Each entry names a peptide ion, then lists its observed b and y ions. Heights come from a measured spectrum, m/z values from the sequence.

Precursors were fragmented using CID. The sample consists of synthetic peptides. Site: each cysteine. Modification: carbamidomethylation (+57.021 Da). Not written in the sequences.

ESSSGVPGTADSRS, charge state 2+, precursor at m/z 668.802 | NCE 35
	790.369 -- 1000 <y8>
	547.236 -- 160 <b6>
	616.281 -- 30 <b13 2+>
	946.459 -- 30 <y10>
	349.183 -- 20 <y3>
	395.688 -- 20 <y8 2+>
	464.210 -- 20 <y4>
	535.247 -- 20 <y5>
	693.316 -- 20 <y7>
	889.437 -- 20 <y9>
	988.422 -- 20 <b11>
	636.295 -- 10 <y6>

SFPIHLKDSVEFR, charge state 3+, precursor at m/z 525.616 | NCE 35
	670.870 -- 1000 <y11 2+>
	235.108 -- 50 <b2>
	565.801 -- 40 <y9 2+>
	322.187 -- 20 <y2>
	497.272 -- 20 <y8 2+>
	622.343 -- 20 <y10 2+>
	627.330 -- 20 <b11 2+>

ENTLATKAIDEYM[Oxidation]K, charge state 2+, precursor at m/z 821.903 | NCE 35
	701.281 -- 1000 <y5>
	885.402 -- 820 <y7>
	586.254 -- 700 <y4>
	814.365 -- 420 <y6>
	942.525 -- 360 <b9>
	758.404 -- 320 <b7>
	1057.552 -- 320 <b10>
	649.837 -- 260 <y11 2+>
	457.212 -- 240 <y3>
	415.224 -- 170 <b8 2+>
	1186.595 -- 130 <b11>
	757.382 -- 110 <y13 2+>
	1496.694 -- 110 <b13>
	294.148 -- 90 <y2>
	1349.658 -- 80 <b12>
	458.225 -- 60 <b4>
	529.262 -- 60 <b5>
	675.333 -- 60 <b12 2+>
	748.851 -- 50 <b13 2+>
	829.441 -- 40 <b8>
	557.776 -- 30 <y9 2+>
	700.361 -- 30 <y12 2+>
	345.140 -- 20 <b3>
	593.295 -- 20 <y10 2+>
	1013.497 -- 20 <y8>
	379.706 -- 10 <b7 2+>
	630.309 -- 10 <b6>
	1185.582 -- 10 <y10>

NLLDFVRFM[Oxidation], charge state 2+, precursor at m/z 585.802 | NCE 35
	568.291 -- 1000 <y4>
	830.387 -- 940 <y6>
	469.223 -- 780 <y3>
	943.471 -- 690 <y7>
	341.218 -- 650 <b3>
	313.122 -- 360 <y2>
	715.360 -- 340 <y5>
	702.382 -- 330 <b6>
	858.483 -- 290 <b7>
	228.134 -- 260 <b2>
	503.279 -- 260 <b8 2+>
	456.245 -- 230 <b4>
	472.239 -- 200 <y7 2+>
	603.314 -- 190 <b5>
	1005.552 -- 130 <b8>
	528.781 -- 70 <y8 2+>
	429.745 -- 50 <b7 2+>
	284.649 -- 40 <y4 2+>
	415.697 -- 40 <y6 2+>
	166.053 -- 20 <y1>